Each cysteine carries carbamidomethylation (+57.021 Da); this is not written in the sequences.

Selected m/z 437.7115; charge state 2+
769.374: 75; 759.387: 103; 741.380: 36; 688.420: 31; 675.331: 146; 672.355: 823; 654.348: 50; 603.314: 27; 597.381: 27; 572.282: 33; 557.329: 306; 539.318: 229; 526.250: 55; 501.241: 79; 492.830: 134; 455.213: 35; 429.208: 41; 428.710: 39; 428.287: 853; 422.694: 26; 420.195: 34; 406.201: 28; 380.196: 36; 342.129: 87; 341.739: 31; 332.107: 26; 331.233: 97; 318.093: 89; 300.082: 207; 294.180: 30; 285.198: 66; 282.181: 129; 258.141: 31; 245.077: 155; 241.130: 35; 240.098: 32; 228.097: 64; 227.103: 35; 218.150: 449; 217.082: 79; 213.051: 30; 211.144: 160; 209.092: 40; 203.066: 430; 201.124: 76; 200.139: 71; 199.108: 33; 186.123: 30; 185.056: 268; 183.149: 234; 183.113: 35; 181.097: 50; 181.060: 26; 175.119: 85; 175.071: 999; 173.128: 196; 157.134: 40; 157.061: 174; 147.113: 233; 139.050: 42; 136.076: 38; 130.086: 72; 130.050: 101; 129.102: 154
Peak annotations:
  147.113 y1
  218.150 y2
  331.233 y3
  428.287 y4
  557.329 y5
  672.355 y6
  759.387 y7
  380.196 y7++
  203.066 b2
  318.093 b3
  129.102 y1-H2O
  130.086 y1-NH3
  200.139 y2-H2O
  201.124 y2-NH3
  539.318 y5-H2O
  654.348 y6-H2O
  741.380 y7-H2O
  185.056 b2-H2O
  300.082 b3-H2O
  175.071 a2
  428.710 p-H2O++
  183.149 internal PL-CO
  199.108 internal EP-CO
  209.092 internal EP-H2O
  211.144 internal PL
  217.082 internal DE-CO
  227.103 internal EP
  245.077 internal DE
  282.181 internal PLA
  332.107 internal SDE
  342.129 internal DEP
  455.213 internal DEPL
  429.208 p-H2O++ 13C
Candidates, best first:
- DSDEPLAK (confident)
Molecular formula: C36H59N9O16
Calculated mass: 873.4080 Da
Precursor mass error: +0.5 ppm
Cleavages seen: 7 of 7
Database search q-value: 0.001
Precursor neutral mass: 873.408 Da
Order not fixed by the main ion series: none

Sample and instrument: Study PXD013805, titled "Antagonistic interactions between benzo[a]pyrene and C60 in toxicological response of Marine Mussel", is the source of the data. Taxon: Mytilus galloprovincialis. Sample details: material: digestive gland. Enzymatic digestion was performed using trypsin. The data come from LTQ Orbitrap Velos.